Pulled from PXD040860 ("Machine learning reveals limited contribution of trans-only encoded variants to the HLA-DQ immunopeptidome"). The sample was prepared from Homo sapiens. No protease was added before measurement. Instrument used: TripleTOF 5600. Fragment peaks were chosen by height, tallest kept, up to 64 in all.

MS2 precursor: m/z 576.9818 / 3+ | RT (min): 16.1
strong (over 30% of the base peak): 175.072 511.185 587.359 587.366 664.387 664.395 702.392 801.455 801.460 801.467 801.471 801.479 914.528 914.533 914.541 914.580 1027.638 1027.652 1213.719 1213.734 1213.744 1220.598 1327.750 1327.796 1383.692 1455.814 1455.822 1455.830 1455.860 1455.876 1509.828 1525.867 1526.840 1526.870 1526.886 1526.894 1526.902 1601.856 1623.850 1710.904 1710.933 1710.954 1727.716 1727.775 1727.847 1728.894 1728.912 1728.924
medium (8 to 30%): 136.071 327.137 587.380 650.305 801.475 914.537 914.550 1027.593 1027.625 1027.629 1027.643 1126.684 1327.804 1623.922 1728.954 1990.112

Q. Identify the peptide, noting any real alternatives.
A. DSAQNSVIIVDKNGRL (prob. 99%)

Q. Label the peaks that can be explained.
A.
  587.359 y_5
  702.392 y_6 +D
  801.460 y_7 +V
  914.541 y_8 +I
  1027.625 y_9 +I
  1126.684 y_10 +V
  1213.719 y_11 +S
  1327.750 y_12 +N
  664.387 y_12++
  1455.830 y_13 +Q
  1526.870 y_14 +A
  1509.828 y_14-NH3
  175.072 a_2
  1728.924 precursor

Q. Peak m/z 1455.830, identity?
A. Peak m/z 1455.830 -> y_13: the last 13 residues (QNSVIIVDKNGRL), charge 1+.